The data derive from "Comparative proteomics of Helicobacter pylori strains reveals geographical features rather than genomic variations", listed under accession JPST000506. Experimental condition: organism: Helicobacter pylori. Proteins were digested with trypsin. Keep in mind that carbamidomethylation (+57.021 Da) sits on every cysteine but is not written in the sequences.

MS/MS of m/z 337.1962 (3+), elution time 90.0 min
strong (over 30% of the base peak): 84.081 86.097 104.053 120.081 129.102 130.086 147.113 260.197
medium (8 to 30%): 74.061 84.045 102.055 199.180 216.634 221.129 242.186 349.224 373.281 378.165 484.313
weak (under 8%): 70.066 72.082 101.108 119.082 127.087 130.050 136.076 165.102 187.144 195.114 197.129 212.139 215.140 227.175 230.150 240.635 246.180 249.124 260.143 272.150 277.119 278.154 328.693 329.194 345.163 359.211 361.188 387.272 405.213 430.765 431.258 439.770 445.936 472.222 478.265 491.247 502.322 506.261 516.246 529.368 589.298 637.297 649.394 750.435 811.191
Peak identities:
147.11: y1
74.06: y1++
260.20: y2
373.28: y3
187.14: y3++
502.32: y4
649.39: y5
750.44: y6
439.77: y7++
260.14: b2
361.19: b3
637.30: b5
129.10: y1-H2O
130.09: y1-NH3
242.19: y2-H2O
484.31: y4-H2O
430.77: y7-H2O++
431.26: y7-NH3++
199.18: int IL-CO
212.14: int KT-H2O
221.13: int TF-CO
227.18: int IL
230.15: int KT
249.12: int TF
277.12: int FE
378.17: int TFE
491.25: int TFEI
506.26: int KTFE
84.05: imm(E-H2O)
84.08: imm(K-NH3)
86.10: imm(L/I)
101.11: imm(K)
102.06: imm(E)
104.05: imm(M)
120.08: imm(F)
First choice: MKTFEILK [99%]
Mods: none | Chemical formula: C47H80N10O12S | Calculated mass: 1008.5678 Da | Backbone bonds with an ion: 7 of 7 | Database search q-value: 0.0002 | Protein match: DNA protection during starvation protein (dps, P43313) | Protein positions: 1-8 | Precursor neutral mass: 1008.567 Da | Order not fixed by the main ion series: none